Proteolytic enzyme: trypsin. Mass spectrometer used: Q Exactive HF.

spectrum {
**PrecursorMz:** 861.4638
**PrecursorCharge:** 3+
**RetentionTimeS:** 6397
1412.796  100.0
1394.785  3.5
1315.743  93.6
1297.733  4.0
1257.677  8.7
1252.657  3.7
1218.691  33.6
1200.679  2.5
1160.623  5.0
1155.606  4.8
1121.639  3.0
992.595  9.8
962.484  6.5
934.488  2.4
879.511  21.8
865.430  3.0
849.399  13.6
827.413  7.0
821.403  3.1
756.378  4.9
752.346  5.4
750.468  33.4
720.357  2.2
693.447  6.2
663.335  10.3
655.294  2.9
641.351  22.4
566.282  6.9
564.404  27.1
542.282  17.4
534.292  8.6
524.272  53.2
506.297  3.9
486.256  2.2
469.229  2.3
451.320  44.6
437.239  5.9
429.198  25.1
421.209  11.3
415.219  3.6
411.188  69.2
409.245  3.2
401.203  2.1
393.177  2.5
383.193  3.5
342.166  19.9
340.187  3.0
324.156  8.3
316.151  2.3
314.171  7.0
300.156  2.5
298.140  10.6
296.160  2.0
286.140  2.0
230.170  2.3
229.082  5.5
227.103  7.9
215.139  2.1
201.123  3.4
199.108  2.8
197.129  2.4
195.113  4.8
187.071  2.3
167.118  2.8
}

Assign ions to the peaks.
167.118 is int. PP-CO, 187.071 is int. DA, 195.113 is int. PP, 197.129 is int. LT-H2O, 199.108 is int. EP-CO, 201.123 is int. LS, 215.139 is int. LT, 227.103 is int. EP, 229.082 is b2, 286.140 is int. VDA, 298.140 is int. DLS-H2O, 300.156 is int. DAL, 314.171 is a3, 316.151 is int. DLS, 324.156 is b3-H2O, 340.187 is int. PEI, 342.166 is b3, 401.203 is a4, 411.188 is b4-H2O, 415.219 is int. SLVD, 421.209 is int. EPPP, 429.198 is b4, 437.239 is int. PPEI, 451.320 is y1, 469.229 is int. PEIE, 524.272 is b5-H2O, 534.292 is int. PPPEI, 542.282 is b5, 564.404 is y2, 566.282 is int. PPEIE, 641.351 is b6, 655.294 is int. PEIEGE, 663.335 is int. PPPEIE, 693.447 is y3, 750.468 is y4, 756.378 is b7, 827.413 is b8, 879.511 is y5, 992.595 is y6, 1121.639 is y7, 1200.679 is y8-H2O, 1218.691 is y8, 1297.733 is y9-H2O, 1315.743 is y9, 1394.785 is y10-H2O, 1412.796 is y10

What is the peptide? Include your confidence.
[+42.0106]-ADLSLVDALTEPPPEIEGEIK[+304.2071]
Estimated confidence: 99%

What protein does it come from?
Microtubule-associated protein 4 (Map4, Q5M7W5), residues 2 to 22.

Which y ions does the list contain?
y1, y2, y3, y4, y5, y6, y7, y8, y9 and y10.

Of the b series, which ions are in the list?
b2, b3, b4, b5, b6, b7 and b8.